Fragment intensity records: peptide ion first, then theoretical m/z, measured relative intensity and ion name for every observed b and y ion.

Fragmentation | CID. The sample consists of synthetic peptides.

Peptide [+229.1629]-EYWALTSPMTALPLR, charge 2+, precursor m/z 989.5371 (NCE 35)
* 359.21 -> 0.350 <b1>;
* 385.26 -> 0.130 <y3>;
* 401.24 -> 0.020 <y7++>;
* 493.28 -> 0.020 <y9++>;
* 498.34 -> 0.080 <y4>;
* 522.28 -> 0.590 <b2>;
* 543.80 -> 0.020 <y10++>;
* 569.38 -> 0.070 <y5>;
* 600.34 -> 0.020 <y11++>;
* 670.42 -> 0.100 <y6>;
* 708.36 -> 0.650 <b3>;
* 728.90 -> 0.020 <y13++>;
* 779.39 -> 1.000 <b4>;
* 801.47 -> 0.110 <y7>;
* 810.43 -> 0.040 <y14++>;
* 892.48 -> 0.800 <b5>;
* 898.52 -> 0.720 <y8>;
* 993.52 -> 0.140 <b6>;
* 1080.56 -> 0.300 <b7>;
* 1086.60 -> 0.920 <y10>;
* 1177.61 -> 0.010 <b8>;
* 1199.68 -> 0.750 <y11>;
* 1270.72 -> 0.840 <y12>;
* 1308.65 -> 0.060 <b9>;
* 1409.70 -> 0.050 <b10>;
* 1456.80 -> 0.530 <y13>;
* 1480.73 -> 0.100 <b11>;
* 1593.82 -> 0.220 <b12>;
* 1619.86 -> 0.430 <y14>;
* 1803.96 -> 0.070 <b14>

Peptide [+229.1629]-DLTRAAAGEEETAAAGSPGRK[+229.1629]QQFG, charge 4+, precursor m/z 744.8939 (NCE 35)
* 345.20 -> 0.341 <b1>;
* 358.22 -> 0.114 <b4++>;
* 393.74 -> 0.023 <b5++>;
* 418.75 -> 0.045 <y5++>;
* 429.26 -> 0.045 <b6++>;
* 454.59 -> 0.045 <y11+++>;
* 458.28 -> 0.091 <b2>;
* 464.77 -> 0.091 <b7++>;
* 478.27 -> 0.023 <y12+++>;
* 479.22 -> 0.068 <y4>;
* 493.29 -> 0.068 <b8++>;
* 496.80 -> 0.045 <y6++>;
* 501.95 -> 0.045 <y13+++>;
* 525.31 -> 0.091 <y7++>;
* 557.81 -> 0.659 <b9++>;
* 559.33 -> 0.227 <b3>;
* 573.83 -> 0.295 <y8++>;
* 578.64 -> 0.023 <y15+++>;
* 617.35 -> 0.068 <y9++>;
* 622.33 -> 0.750 <b10++>;
* 645.86 -> 0.477 <y10++>;
* 664.67 -> 0.114 <y17+++>;
* 681.38 -> 0.659 <y11++>;
* 683.68 -> 0.114 <y18+++>;
* 686.85 -> 0.795 <b11++>;
* 707.36 -> 0.432 <y19+++>;
* 714.36 -> 0.341 <b20+++>;
* 715.43 -> 0.386 <b4>;
* 716.90 -> 0.659 <y12++>;
* 731.04 -> 0.159 <y20+++>;
* 737.37 -> 0.250 <b12++>;
* 752.42 -> 0.182 <y13++>;
* 754.72 -> 0.023 <y21+++>;
* 772.89 -> 0.773 <b13++>;
* 786.47 -> 0.114 <b5>;
* 802.94 -> 1.000 <y14++>;
* 806.75 -> 0.023 <y22+++>;
* 808.41 -> 0.864 <b14++>;
* 833.45 -> 0.068 <b21+++>;
* 836.48 -> 0.114 <y5>;
* 840.43 -> 0.295 <y23+++>;
* 843.93 -> 0.523 <b15++>;
* 857.50 -> 0.091 <b6>;
* 867.46 -> 0.682 <y15++>;
* 872.44 -> 0.364 <b16++>;
* 876.14 -> 0.068 <b22+++>;
* 878.13 -> 0.955 <y24+++>;
* 915.96 -> 0.295 <b17++>;
* 928.54 -> 0.114 <b7>;
* 931.98 -> 0.386 <y16++>;
* 964.48 -> 0.045 <b18++>;
* 967.85 -> 0.091 <b24+++>;
* 985.56 -> 0.045 <b8>;
* 992.58 -> 0.136 <y6>;
* 996.50 -> 0.091 <y17++>;
* 1025.01 -> 0.182 <y18++>;
* 1049.61 -> 0.023 <y7>;
* 1060.53 -> 0.250 <y19++>;
* 1071.04 -> 0.023 <b20++>;
* 1096.05 -> 0.159 <y20++>;
* 1114.61 -> 0.091 <b9>;
* 1131.57 -> 0.250 <y21++>;
* 1146.66 -> 0.091 <y8>;
* 1233.69 -> 0.045 <y9>;
* 1243.65 -> 0.045 <b10>;
* 1260.14 -> 0.045 <y23++>;
* 1290.71 -> 0.045 <y10>;
* 1313.70 -> 0.023 <b22++>;
* 1316.69 -> 0.023 <y24++>;
* 1361.75 -> 0.068 <y11>;
* 1372.69 -> 0.045 <b11>;
* 1432.79 -> 0.045 <y12>

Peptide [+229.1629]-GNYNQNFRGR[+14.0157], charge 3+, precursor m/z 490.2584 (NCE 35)
* 189.13 -> 0.110 <y1>;
* 201.63 -> 0.020 <y3++>;
* 246.16 -> 0.290 <y2>;
* 275.17 -> 0.100 <y4++>;
* 287.19 -> 0.110 <b1>;
* 332.19 -> 0.060 <y5++>;
* 396.22 -> 0.120 <y6++>;
* 401.23 -> 1.000 <b2>;
* 402.26 -> 0.230 <y3>;
* 453.24 -> 0.160 <y7++>;
* 549.33 -> 0.040 <y4>;
* 564.30 -> 0.760 <b3>;
* 591.79 -> 0.080 <y9++>;
* 612.31 -> 0.170 <b8++>;
* 640.82 -> 0.590 <b9++>;
* 663.37 -> 0.070 <y5>;
* 678.34 -> 0.470 <b4>;
* 791.43 -> 0.020 <y6>;
* 806.40 -> 0.140 <b5>;
* 905.47 -> 0.010 <y7>;
* 920.44 -> 0.100 <b6>;
* 1067.51 -> 0.030 <b7>;
* 1068.53 -> 0.020 <y8>

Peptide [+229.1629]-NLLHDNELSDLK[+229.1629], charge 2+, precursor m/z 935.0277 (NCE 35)
* 344.21 -> 0.260 <b1>;
* 376.28 -> 0.220 <y1>;
* 457.30 -> 0.430 <b2>;
* 489.36 -> 1.000 <y2>;
* 533.28 -> 0.030 <b7++>;
* 570.38 -> 0.450 <b3>;
* 589.82 -> 0.020 <b8++>;
* 604.39 -> 0.100 <y3>;
* 650.34 -> 0.040 <y9++>;
* 690.85 -> 0.050 <b10++>;
* 691.42 -> 0.210 <y4>;
* 706.88 -> 0.030 <y10++>;
* 707.44 -> 0.240 <b4>;
* 763.42 -> 0.030 <y11++>;
* 804.50 -> 0.260 <y5>;
* 822.47 -> 0.970 <b5>;
* 936.51 -> 0.010 <b6>;
* 1047.59 -> 0.850 <y7>;
* 1065.55 -> 0.190 <b7>;
* 1162.62 -> 0.410 <y8>;
* 1178.64 -> 0.140 <b8>;
* 1265.67 -> 0.050 <b9>;
* 1299.67 -> 0.580 <y9>;
* 1380.70 -> 0.810 <b10>;
* 1412.76 -> 0.200 <y10>;
* 1493.78 -> 0.130 <b11>;
* 1525.84 -> 0.060 <y11>

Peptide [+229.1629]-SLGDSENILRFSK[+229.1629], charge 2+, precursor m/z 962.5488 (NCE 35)
* 317.20 -> 0.041 <b1>;
* 376.28 -> 0.122 <y1>;
* 430.29 -> 0.041 <b2>;
* 463.31 -> 0.041 <y2>;
* 487.31 -> 0.020 <b3>;
* 553.85 -> 0.082 <y7++>;
* 602.33 -> 0.571 <b4>;
* 610.38 -> 0.102 <y3>;
* 661.89 -> 1.000 <y9++>;
* 689.37 -> 0.041 <b5>;
* 719.40 -> 0.041 <y10++>;
* 731.40 -> 0.020 <b11++>;
* 747.91 -> 0.041 <y11++>;
* 766.48 -> 0.061 <y4>;
* 774.91 -> 0.082 <b12++>;
* 804.45 -> 0.041 <y12++>;
* 818.41 -> 0.163 <b6>;
* 879.56 -> 0.082 <y5>;
* 932.45 -> 0.347 <b7>;
* 992.65 -> 0.041 <y6>;
* 1045.54 -> 0.061 <b8>;
* 1106.69 -> 0.184 <y7>;
* 1158.62 -> 0.061 <b9>;
* 1235.73 -> 0.041 <y8>;
* 1314.72 -> 0.041 <b10>;
* 1322.76 -> 0.653 <y9>;
* 1437.79 -> 0.041 <y10>;
* 1494.81 -> 0.041 <y11>;
* 1548.82 -> 0.061 <b12>;
* 1607.90 -> 0.061 <y12>

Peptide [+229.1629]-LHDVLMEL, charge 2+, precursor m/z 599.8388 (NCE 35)
* 261.14 -> 0.100 <y2>;
* 343.25 -> 0.020 <b1>;
* 347.71 -> 0.120 <b4++>;
* 392.18 -> 0.050 <y3>;
* 404.25 -> 0.400 <b5++>;
* 469.77 -> 0.220 <b6++>;
* 480.31 -> 0.030 <b2>;
* 505.27 -> 0.050 <y4>;
* 534.29 -> 1.000 <b7++>;
* 694.41 -> 0.170 <b4>;
* 807.49 -> 0.260 <b5>;
* 938.53 -> 0.220 <b6>;
* 1067.58 -> 0.010 <b7>

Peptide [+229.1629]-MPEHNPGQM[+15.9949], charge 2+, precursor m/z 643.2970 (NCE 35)
* 361.21 -> 0.075 <b1>;
* 362.69 -> 0.025 <b4++>;
* 419.71 -> 0.100 <b5++>;
* 448.19 -> 0.625 <y4>;
* 468.23 -> 0.025 <b6++>;
* 496.74 -> 0.100 <b7++>;
* 560.77 -> 0.375 <b8++>;
* 562.23 -> 0.125 <y5>;
* 587.31 -> 0.075 <b3>;
* 724.36 -> 0.250 <b4>;
* 838.41 -> 1.000 <b5>;
* 925.38 -> 0.075 <y8>;
* 992.48 -> 0.050 <b7>

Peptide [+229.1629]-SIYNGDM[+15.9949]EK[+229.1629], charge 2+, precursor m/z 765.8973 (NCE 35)
* 376.28 -> 0.333 <y1>;
* 652.35 -> 0.667 <y3>;
* 707.39 -> 0.167 <b4>;
* 879.44 -> 1.000 <b6>;
* 1101.51 -> 0.167 <y7>

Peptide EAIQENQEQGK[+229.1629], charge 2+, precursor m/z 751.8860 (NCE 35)
* 314.17 -> 0.048 <b3>;
* 376.28 -> 0.253 <y1>;
* 409.73 -> 0.072 <y5++>;
* 433.30 -> 0.771 <y2>;
* 442.23 -> 0.108 <b4>;
* 466.75 -> 0.048 <y6++>;
* 531.27 -> 0.096 <y7++>;
* 561.36 -> 0.699 <y3>;
* 571.27 -> 0.145 <b5>;
* 595.30 -> 1.000 <y8++>;
* 651.85 -> 0.771 <y9++>;
* 685.32 -> 0.108 <b6>;
* 687.36 -> 0.108 <y10++>;
* 690.40 -> 0.687 <y4>;
* 813.37 -> 0.060 <b7>;
* 818.46 -> 0.277 <y5>;
* 932.50 -> 0.711 <y6>;
* 942.42 -> 0.337 <b8>;
* 1061.54 -> 0.398 <y7>;
* 1070.47 -> 0.133 <b9>;
* 1127.50 -> 0.072 <b10>;
* 1189.60 -> 0.084 <y8>;
* 1302.69 -> 0.012 <y9>